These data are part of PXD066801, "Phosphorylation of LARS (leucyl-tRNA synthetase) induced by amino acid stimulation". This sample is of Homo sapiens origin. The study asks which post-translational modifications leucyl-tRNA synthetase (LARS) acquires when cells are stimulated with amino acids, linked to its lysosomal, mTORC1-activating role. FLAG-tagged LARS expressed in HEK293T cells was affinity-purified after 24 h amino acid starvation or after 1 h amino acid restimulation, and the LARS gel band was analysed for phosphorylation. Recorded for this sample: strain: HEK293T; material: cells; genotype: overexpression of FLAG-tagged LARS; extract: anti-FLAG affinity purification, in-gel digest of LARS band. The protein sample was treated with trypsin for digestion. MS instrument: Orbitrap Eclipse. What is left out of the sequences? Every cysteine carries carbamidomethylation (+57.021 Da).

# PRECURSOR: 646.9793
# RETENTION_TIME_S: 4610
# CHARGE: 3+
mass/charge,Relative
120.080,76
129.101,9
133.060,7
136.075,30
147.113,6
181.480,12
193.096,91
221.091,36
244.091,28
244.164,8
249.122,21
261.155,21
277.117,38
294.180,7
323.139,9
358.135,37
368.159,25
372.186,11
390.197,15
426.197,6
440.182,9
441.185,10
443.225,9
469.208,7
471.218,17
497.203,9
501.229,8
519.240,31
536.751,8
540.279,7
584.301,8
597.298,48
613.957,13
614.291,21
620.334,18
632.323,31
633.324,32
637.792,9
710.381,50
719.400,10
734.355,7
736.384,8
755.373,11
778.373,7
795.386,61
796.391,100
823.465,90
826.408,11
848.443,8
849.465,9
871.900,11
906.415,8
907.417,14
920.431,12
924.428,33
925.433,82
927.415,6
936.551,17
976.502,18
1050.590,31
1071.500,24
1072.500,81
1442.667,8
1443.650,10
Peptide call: VPDGKPENEFAFNAEFK
Chance of being right: 90%
Modifications: none
Calculated monoisotopic mass: 1937.9159 Da
Matched intensity: 12%
Bonds covered: 7 of 16
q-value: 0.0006
Protein: Inorganic pyrophosphatase (PPA1, Q15181)
Neutral mass: 1937.916 Da
Peak annotations:
- 120.080: Imm-F
- 614.291: y16+++ iso1
- 613.957: y16+++
- 920.431: y16++
- 826.408: y7
- 871.900: y15++
- 755.373: y6
- 129.101: y1-H2O
- 1442.667: y12
- 294.180: y2
- 147.113: y1
Apparently also in the isolation window: GYFEYIEENK (2+, m/z 646.30): b2 221.091, y2 261.155, b3 368.159, y3 390.197, b4 497.203, y4 519.240, y5 632.323, y6 795.386, y7 924.428, y8 1071.500